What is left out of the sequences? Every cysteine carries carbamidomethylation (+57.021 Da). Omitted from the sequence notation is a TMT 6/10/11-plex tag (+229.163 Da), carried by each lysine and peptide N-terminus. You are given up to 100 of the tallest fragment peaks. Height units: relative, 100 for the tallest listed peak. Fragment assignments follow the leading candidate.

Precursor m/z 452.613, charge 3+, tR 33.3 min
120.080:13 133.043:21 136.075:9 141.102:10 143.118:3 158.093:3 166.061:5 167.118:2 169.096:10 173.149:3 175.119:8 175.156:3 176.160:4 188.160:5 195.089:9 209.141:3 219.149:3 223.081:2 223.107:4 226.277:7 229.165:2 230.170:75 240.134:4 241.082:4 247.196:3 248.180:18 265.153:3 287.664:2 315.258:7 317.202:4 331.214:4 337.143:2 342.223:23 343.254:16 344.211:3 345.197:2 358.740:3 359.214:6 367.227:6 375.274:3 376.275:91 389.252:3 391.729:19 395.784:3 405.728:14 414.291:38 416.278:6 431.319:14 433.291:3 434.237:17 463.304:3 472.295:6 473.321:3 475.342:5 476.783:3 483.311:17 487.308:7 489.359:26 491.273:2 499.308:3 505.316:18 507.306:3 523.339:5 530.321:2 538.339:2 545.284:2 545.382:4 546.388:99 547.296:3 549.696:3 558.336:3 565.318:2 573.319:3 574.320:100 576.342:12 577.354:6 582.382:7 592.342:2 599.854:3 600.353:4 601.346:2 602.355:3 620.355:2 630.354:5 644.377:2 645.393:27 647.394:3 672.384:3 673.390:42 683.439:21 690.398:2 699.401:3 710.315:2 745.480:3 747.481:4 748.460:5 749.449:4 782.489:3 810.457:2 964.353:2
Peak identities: 376.275: y1 +K; 489.359: y2 +I; 683.439: y4 +HG; 342.223: y4(2+); 343.254: b1 +L; 414.291: b2 +A; 574.320: b3 +C; 673.390: b4 +V; 405.728: b5(2+) +H; 434.237: b6(2+) +G; 315.258: a1; 645.393: a4; 195.089: HG internal; 133.043: Imm-C(cam); 230.170: intact tag
Candidates, best first:
- LACVHGIK (prob. 0.99)
Mods: only the fixed ones | Calculated mass: 1354.8161 Da | Explained intensity: 51% | Backbone bonds with an ion: 7 of 7 | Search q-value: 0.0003 | Taxon: Homo sapiens | Precursor neutral mass: 1354.817 Da | Order not shown by the fragments: none

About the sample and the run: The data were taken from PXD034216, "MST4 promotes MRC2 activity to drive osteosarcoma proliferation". The analysed material came from Homo sapiens. Recorded for this sample: strain: SaOS-2; material: osteosarcoma cells; tmt mix: MST4 overexpression and empty vector control, three replicates each. The peptides result from digestion with trypsin. Instrument used: Orbitrap Fusion. Fragmentation used: HCD.